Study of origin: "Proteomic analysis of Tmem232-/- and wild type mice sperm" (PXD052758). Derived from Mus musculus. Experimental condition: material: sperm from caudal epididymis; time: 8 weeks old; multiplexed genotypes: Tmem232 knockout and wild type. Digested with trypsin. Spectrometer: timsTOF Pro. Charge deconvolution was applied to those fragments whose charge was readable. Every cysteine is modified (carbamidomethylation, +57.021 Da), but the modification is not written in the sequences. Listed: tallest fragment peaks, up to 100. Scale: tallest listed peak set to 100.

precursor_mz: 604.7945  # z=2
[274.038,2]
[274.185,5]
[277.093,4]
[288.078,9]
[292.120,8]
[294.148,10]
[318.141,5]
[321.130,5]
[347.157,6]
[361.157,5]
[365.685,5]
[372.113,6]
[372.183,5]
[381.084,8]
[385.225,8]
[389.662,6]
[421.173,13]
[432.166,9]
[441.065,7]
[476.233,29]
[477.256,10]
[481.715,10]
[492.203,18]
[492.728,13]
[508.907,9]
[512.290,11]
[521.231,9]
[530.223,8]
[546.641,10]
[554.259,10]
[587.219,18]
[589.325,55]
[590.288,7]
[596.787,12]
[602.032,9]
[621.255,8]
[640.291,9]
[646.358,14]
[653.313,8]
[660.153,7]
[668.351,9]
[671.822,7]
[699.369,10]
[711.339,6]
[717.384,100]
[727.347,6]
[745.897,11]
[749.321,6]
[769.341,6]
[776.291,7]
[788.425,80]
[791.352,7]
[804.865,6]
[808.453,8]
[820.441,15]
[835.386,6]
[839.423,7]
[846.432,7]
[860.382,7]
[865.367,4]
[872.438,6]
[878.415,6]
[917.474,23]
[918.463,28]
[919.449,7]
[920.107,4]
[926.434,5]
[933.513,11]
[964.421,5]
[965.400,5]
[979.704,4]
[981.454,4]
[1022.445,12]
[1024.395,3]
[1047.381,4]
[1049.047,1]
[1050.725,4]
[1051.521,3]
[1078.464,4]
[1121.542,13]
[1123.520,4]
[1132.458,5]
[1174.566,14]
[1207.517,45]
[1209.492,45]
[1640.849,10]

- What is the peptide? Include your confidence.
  {"SGFEAQLSDVR": "confident"}

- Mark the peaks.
  y2 (274.185) | y3-NH3 (372.183) | b4 (421.173) | b5 (492.203) | y5 (589.325) | y6-H2O (699.369) | y6 (717.384) | y7 (788.425) | y8 (917.474) | y10 (1121.542)

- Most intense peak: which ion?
  It is y6 at m/z 717.384: the last 6 residues (QLSDVR), charge 1+.